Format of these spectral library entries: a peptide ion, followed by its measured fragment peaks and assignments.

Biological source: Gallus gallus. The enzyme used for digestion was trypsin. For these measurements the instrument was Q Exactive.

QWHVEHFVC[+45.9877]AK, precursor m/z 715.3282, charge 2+
- 102.054 : 20 [E immonium]
- 104.053 : 16
- 110.072 : 92 [H immonium]
- 120.081 : 49 [F immonium]
- 129.100 : 100
- 130.080 : 53
- 136.076 : 83
- 147.110 : 81 [y1+]
- 159.088 : 42
- 169.117 : 14
- 171.089 : 12
- 173.108 : 18
- 175.119 : 44
- 183.126 : 11
- 185.108 : 24
- 187.121 : 23
- 201.119 : 41
- 209.122 : 21
- 213.117 : 12
- 215.137 : 21
- 218.150 : 32 [y2+]
- 221.084 : 18
- 226.123 : 20
- 229.118 : 17
- 231.061 : 24
- 237.134 : 10
- 243.134 : 52
- 247.132 : 11
- 249.074 : 26
- 260.195 : 41
- 265.120 : 15
- 270.120 : 11
- 272.169 : 19
- 287.152 : 21 [a2+]
- 297.132 : 21 [b2-H2O+]
- 315.147 : 12 [b2+]
- 342.203 : 18
- 360.104 : 42
- 367.147 : 41 [y3+]
- 375.224 : 16
- 400.187 : 27 [b6-H2O++]
- 414.199 : 14
- 435.178 : 27 [b3-NH3+]
- 452.207 : 21 [b3+]
- 457.240 : 36
- 459.175 : 18
- 466.221 : 16 [y4+]
- 474.258 : 37
- 509.250 : 13
- 513.248 : 13 [VEHF internal]
- 523.257 : 18 [b8-H2O++]
- 558.261 : 35 [y9++]
- 663.298 : 16 [b5-NH3+]
- 697.344 : 15
- 706.821 : 36 [prec-NH3++]
- 749.369 : 17
- 800.353 : 27 [b6-NH3+]
- 827.438 : 24
- 879.389 : 17 [y7+]
- 953.435 : 13
- 974.503 : 46
- 978.459 : 23 [y8+]
- 1026.438 : 12
- 1115.510 : 33 [y9+]
ID confidence: very high

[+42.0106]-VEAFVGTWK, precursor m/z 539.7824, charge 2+
- 102.055 : 83 [E immonium]
- 104.056 : 3
- 110.072 : 9
- 114.092 : 100 [a1+]
- 116.069 : 3
- 120.081 : 73 [F immonium]
- 130.079 : 8
- 136.076 : 3
- 142.086 : 68 [b1+]
- 147.113 : 19 [y1+]
- 155.082 : 6
- 159.091 : 35 [W immonium]
- 170.060 : 3
- 173.095 : 16
- 175.120 : 9
- 183.077 : 7 [EA-H2O internal]
- 185.149 : 3
- 187.101 : 5
- 189.087 : 2
- 191.118 : 6
- 195.088 : 4
- 199.180 : 3
- 201.087 : 16 [EA internal]
- 219.140 : 20
- 221.127 : 3
- 225.100 : 2
- 233.165 : 3
- 244.166 : 3
- 246.156 : 12
- 258.146 : 3 [VGT internal]
- 260.130 : 7
- 271.129 : 75 [b2+]
- 284.161 : 3
- 288.162 : 12
- 304.166 : 2 [FVG internal]
- 316.165 : 6 [y2-NH3+]
- 327.145 : 6
- 330.145 : 9 [EAF-H2O internal]
- 333.192 : 44 [y2+]
- 342.166 : 30 [b3+]
- 348.155 : 5 [EAF internal]
- 389.253 : 3
- 401.218 : 4
- 405.213 : 4 [FVGT internal]
- 416.229 : 5 [y3-H2O+]
- 434.240 : 15 [y3+]
- 458.238 : 4
- 460.288 : 7
- 473.251 : 19 [y4-H2O+]
- 491.262 : 71 [y4+]
- 547.265 : 5
- 590.331 : 44 [y5+]
- 694.331 : 5
- 737.399 : 44 [y6+]
- 774.468 : 7
- 795.378 : 7
- 808.434 : 37 [y7+]
- 919.465 : 8 [y8-H2O+]
- 937.479 : 20 [y8+]
ID confidence: very high

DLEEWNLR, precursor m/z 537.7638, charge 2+
- 101.071 : 6
- 102.055 : 9 [E immonium]
- 104.053 : 2
- 110.072 : 17
- 120.081 : 37
- 122.006 : 2
- 130.081 : 12
- 136.076 : 7
- 138.091 : 2
- 141.103 : 5
- 143.104 : 7
- 147.113 : 10
- 150.058 : 2
- 157.120 : 9
- 159.094 : 14 [W immonium]
- 167.062 : 8
- 169.118 : 2
- 171.093 : 6
- 173.113 : 4
- 175.119 : 19 [y1+]
- 183.113 : 7
- 185.140 : 7
- 187.101 : 9
- 195.075 : 1
- 197.129 : 2
- 199.176 : 36
- 201.124 : 100 [a2+]
- 204.135 : 7
- 211.125 : 2
- 213.105 : 6
- 215.115 : 7
- 217.121 : 3
- 223.086 : 3
- 227.170 : 28
- 229.117 : 17 [b2+]
- 231.094 : 2 [EE-CO internal]
- 233.163 : 23
- 239.093 : 2
- 243.111 : 5
- 249.123 : 3
- 251.126 : 2
- 259.092 : 3 [EE internal]
- 261.113 : 22
- 271.176 : 3 [y2-NH3+]
- 277.118 : 5
- 281.048 : 2
- 288.203 : 7 [y2+]
- 299.063 : 15
- 301.090 : 7
- 340.260 : 5
- 402.246 : 10 [y3+]
- 407.659 : 3
- 411.138 : 4
- 416.080 : 7
- 447.256 : 7
- 588.320 : 28 [y4+]
- 619.306 : 17
- 652.293 : 14
- 699.354 : 5 [y5-H2O+]
- 717.361 : 35 [y5+]
- 732.392 : 10
- 765.372 : 12
- 828.394 : 7 [y6-H2O+]
- 846.407 : 45 [y6+]
ID confidence: very high

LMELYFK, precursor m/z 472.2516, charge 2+
- 102.053 : 3
- 104.053 : 15 [M immonium]
- 106.789 : 2
- 110.072 : 28
- 113.071 : 5
- 115.087 : 3
- 117.987 : 3
- 120.081 : 65 [F immonium]
- 124.112 : 10
- 129.099 : 41
- 130.079 : 18
- 136.076 : 40 [Y immonium]
- 141.084 : 7
- 143.118 : 11
- 147.113 : 27 [y1+]
- 157.133 : 4
- 169.134 : 100
- 171.111 : 7
- 173.129 : 3
- 175.119 : 11
- 183.150 : 7
- 185.152 : 12
- 187.144 : 5
- 191.118 : 3
- 197.128 : 8
- 204.134 : 3
- 207.073 : 3
- 215.139 : 16 [EL-CO internal]
- 217.137 : 48 [a2+]
- 226.120 : 4
- 229.155 : 12
- 231.112 : 5
- 233.096 : 3
- 235.111 : 3
- 243.134 : 16 [EL internal]
- 245.131 : 10 [b2+]
- 249.150 : 9
- 255.146 : 4
- 261.102 : 23
- 272.173 : 5
- 277.154 : 7 [y2-NH3+]
- 283.144 : 10
- 288.204 : 3
- 294.182 : 39 [y2+]
- 314.692 : 8
- 329.192 : 5
- 335.053 : 3
- 359.175 : 3
- 374.174 : 17 [b3+]
- 384.193 : 4
- 406.197 : 13 [ELY internal]
- 426.781 : 4
- 428.264 : 4
- 457.248 : 30 [y3+]
- 570.330 : 12 [y4+]
- 627.362 : 25
- 699.375 : 25 [y5+]
- 830.411 : 22 [y6+]
ID confidence: very high

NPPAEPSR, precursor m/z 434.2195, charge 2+
- 102.055 : 16 [E immonium]
- 104.053 : 3
- 110.072 : 33
- 112.087 : 7 [R-NH3 immonium]
- 116.070 : 5
- 120.081 : 4
- 125.071 : 14
- 129.098 : 26
- 130.076 : 10
- 136.074 : 10
- 141.096 : 8
- 143.099 : 3
- 147.113 : 12
- 153.066 : 7
- 156.077 : 2
- 159.044 : 3
- 169.097 : 8 [PA internal]
- 171.092 : 3
- 173.116 : 4
- 175.119 : 25 [y1+]
- 184.108 : 28 [a2+]
- 195.080 : 7
- 204.119 : 3
- 208.980 : 4
- 212.102 : 9 [b2+]
- 226.129 : 4
- 235.119 : 2
- 245.097 : 2
- 250.119 : 6
- 253.093 : 2
- 262.139 : 5
- 285.167 : 3
- 298.141 : 5 [PAE internal]
- 328.672 : 33 [y6++]
- 342.177 : 6 [y3-NH3+]
- 359.204 : 28 [y3+]
- 363.044 : 6
- 365.106 : 15
- 377.199 : 36 [y7++]
- 395.696 : 7
- 402.282 : 4
- 417.193 : 37
- 488.248 : 12 [y4+]
- 501.341 : 3
- 507.253 : 5
- 543.252 : 5
- 559.281 : 30 [y5+]
- 638.325 : 8 [y6-H2O+]
- 656.337 : 100 [y6+]
ID confidence: very high